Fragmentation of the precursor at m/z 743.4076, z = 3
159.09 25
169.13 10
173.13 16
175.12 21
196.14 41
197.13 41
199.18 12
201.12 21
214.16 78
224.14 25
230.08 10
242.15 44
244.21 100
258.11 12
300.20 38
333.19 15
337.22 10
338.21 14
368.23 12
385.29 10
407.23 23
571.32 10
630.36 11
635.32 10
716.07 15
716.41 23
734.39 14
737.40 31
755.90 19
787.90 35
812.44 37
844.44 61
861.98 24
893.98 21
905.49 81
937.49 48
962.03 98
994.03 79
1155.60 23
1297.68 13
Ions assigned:
internal LS-CO 173.13
y(1) 175.12
internal LS 201.12
a(2) 214.16
b(2)-H2O 224.14
b(2) 242.15
b(3)-H2O 337.22
b(3)-NH3 338.21
y(5)-CH4SO 571.32
y(5) 635.32
y(6) 734.39
parent-H2O^3+ 737.40
y(14)-CH4SO^2+ 755.90
y(14)^2+ 787.90
y(15)-CH4SO^2+ 812.44
y(15)^2+ 844.44
b(16)^2+ 861.98
y(16)^2+ 893.98
y(17)-CH4SO^2+ 905.49
y(17)^2+ 937.49
y(18)-CH4SO^2+ 962.03
y(18)^2+ 994.03
y(12)-CH4SO 1297.68
Proposed peptide: QILSVLGRPLSNSEVEAIM[Oxidation]R
Confidence: 0.90
Other contenders: -
Modifications: oxidation on M19; Calculated monoisotopic mass: 2227.1995 Da; Intensity explained: 66%; Bond coverage: 9 of 19; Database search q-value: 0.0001; Neutral mass: 2227.201 Da

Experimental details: The sample is from Entamoeba histolytica HM-1:IMSS. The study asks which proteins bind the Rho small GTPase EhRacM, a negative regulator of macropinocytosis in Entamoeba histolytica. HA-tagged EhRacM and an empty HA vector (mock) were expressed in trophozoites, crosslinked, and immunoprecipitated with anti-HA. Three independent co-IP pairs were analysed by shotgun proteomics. Experimental condition: strain: HM-1:IMSS; material: trophozoites; genotype: HA-EhRacM overexpression; treatment: DSP crosslinking; medium: BIS medium; extract: anti-HA co-immunoprecipitation eluate. Proteins were subjected to digestion with trypsin. MS used: Orbitrap Fusion Lumos.